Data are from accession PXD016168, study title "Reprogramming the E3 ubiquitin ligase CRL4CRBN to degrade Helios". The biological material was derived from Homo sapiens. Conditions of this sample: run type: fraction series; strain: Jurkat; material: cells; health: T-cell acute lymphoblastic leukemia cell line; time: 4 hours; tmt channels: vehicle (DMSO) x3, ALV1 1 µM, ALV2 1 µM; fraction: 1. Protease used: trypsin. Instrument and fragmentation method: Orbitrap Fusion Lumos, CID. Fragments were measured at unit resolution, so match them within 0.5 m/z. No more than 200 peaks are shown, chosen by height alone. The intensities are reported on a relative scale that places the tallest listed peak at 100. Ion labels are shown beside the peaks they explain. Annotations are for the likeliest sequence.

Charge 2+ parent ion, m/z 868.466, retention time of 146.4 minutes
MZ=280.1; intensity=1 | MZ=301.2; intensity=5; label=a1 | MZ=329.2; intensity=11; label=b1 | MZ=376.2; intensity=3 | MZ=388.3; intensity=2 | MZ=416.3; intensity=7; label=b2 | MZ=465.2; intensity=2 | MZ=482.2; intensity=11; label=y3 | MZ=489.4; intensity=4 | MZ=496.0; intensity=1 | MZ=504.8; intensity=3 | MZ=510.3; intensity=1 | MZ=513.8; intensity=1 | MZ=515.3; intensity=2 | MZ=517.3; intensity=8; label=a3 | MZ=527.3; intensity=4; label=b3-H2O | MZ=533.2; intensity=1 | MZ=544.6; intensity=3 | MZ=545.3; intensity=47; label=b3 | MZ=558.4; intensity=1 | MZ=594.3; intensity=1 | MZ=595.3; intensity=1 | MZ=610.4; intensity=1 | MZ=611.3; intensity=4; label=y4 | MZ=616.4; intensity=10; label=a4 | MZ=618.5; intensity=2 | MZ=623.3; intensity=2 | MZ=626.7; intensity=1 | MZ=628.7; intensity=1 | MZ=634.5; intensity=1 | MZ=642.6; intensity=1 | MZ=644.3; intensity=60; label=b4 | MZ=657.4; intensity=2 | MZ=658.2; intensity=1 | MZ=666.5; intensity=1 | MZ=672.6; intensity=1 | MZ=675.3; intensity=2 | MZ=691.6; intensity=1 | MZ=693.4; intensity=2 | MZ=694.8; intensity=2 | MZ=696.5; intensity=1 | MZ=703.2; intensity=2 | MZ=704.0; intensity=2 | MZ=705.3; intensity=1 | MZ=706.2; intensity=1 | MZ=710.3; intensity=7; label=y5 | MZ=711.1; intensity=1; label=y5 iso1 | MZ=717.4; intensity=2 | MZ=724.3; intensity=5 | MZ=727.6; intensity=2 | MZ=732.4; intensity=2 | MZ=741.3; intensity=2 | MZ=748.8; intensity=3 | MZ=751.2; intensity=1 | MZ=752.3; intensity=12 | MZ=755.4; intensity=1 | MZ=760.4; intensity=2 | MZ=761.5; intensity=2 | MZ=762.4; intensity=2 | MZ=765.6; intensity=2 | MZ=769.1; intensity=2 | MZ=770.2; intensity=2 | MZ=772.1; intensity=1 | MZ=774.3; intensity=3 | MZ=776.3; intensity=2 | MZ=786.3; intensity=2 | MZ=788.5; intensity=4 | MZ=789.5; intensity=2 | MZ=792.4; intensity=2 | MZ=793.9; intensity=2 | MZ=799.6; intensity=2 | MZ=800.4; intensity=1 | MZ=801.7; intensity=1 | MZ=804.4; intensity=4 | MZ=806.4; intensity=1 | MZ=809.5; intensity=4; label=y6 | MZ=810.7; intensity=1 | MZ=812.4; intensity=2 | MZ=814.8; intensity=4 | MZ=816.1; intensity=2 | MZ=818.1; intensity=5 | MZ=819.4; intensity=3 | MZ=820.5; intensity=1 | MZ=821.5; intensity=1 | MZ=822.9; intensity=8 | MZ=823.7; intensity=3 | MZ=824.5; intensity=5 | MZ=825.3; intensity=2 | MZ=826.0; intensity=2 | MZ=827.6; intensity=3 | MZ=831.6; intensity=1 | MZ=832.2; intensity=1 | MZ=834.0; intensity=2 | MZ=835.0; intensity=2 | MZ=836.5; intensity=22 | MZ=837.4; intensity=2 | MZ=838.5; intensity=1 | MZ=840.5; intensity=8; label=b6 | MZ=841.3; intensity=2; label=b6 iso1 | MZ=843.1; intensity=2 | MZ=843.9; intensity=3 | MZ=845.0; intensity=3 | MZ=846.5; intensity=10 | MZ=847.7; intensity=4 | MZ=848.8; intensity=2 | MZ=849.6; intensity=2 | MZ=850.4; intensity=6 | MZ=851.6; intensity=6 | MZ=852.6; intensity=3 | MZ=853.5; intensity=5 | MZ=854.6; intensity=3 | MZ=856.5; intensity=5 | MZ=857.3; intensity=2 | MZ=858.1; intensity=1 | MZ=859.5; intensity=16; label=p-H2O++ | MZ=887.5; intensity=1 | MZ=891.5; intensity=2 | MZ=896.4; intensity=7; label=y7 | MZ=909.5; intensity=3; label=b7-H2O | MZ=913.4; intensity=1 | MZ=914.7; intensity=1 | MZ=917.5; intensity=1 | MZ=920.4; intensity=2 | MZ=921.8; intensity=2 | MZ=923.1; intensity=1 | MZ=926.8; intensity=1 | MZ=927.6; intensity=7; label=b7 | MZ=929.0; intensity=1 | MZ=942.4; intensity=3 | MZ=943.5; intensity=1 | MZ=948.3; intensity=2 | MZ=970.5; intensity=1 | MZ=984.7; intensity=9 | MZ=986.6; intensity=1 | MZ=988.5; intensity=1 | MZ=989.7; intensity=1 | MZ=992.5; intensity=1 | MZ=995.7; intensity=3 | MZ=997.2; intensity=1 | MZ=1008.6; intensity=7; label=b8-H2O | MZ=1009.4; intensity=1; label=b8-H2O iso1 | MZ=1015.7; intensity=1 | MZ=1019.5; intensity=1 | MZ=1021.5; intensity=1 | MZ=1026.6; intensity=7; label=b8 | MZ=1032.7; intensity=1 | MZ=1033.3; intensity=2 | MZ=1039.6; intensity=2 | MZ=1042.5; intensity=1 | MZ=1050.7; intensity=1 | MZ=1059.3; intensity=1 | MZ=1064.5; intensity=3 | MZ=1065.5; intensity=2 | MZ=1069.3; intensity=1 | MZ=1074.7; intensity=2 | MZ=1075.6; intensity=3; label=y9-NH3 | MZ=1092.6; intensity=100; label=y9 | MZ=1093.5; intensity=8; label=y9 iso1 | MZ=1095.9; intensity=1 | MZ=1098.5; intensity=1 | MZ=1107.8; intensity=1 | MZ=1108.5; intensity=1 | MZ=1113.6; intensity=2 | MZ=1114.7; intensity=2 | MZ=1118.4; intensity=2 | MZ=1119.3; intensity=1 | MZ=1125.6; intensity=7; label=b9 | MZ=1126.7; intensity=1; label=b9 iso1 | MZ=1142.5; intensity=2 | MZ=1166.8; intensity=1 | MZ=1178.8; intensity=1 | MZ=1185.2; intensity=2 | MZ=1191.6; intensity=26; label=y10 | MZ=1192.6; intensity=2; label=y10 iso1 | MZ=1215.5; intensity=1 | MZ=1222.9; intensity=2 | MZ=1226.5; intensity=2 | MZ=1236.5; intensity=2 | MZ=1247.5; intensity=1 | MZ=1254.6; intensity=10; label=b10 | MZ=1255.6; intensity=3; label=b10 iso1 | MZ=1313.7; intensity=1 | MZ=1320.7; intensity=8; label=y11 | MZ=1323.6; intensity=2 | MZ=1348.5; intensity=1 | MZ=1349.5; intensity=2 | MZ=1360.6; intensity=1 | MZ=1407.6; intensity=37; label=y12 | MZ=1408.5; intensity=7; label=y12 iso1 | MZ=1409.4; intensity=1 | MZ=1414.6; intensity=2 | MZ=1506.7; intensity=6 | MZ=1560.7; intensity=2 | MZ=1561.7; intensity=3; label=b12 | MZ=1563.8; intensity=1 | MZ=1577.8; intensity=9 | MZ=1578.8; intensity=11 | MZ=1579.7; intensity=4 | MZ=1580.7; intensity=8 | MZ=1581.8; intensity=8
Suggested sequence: [TMT6plex]-VSEVPVSVVEC[Carbamidomethyl]FR
Estimated confidence: 99%
PTMs: a TMT 6/10/11-plex tag on the N-terminus and carbamidomethylation on C11
Chemical formula: C74[13C]4H127N18[15N]O23S
Monoisotopic mass: 1734.9177 Da
Bond coverage: 10 of 12
Source protein: Pre-rRNA-processing protein TSR1 homolog (TSR1, Q2NL82)
Location: 562-574
Organism: Homo sapiens
Observed mass: 1734.917 Da
Termini: one end was not made by the enzyme
Residues the ladder does not order: P5-V6, C11-F12